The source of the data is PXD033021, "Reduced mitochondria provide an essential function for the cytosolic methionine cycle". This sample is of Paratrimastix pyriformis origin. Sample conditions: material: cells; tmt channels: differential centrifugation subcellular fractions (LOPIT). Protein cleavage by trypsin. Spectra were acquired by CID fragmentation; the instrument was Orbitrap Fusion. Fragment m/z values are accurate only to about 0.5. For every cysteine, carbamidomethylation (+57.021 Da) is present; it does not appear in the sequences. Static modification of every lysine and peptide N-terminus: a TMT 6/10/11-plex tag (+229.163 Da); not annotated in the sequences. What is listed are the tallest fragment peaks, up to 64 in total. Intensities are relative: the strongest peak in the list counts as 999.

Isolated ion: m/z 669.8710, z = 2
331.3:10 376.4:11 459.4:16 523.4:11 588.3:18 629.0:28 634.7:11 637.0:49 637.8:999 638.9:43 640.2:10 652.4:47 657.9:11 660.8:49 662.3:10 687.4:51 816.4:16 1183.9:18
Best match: TQLDEM[Oxidation]K
Confidence: 90%
Modifications: oxidation on M6
Calculated monoisotopic mass: 1337.7266 Da
Matched intensity: 13%
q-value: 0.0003
Taxon: Paratrimastix pyriformis
Residues whose order the peaks leave open: Q2-D4
Fragment assignments:
* 331.3 = b1
* 376.4 = y1
* 523.4 = y2
* 652.4 = y3
* 660.8 = precursor-H2O^2
* 687.4 = b4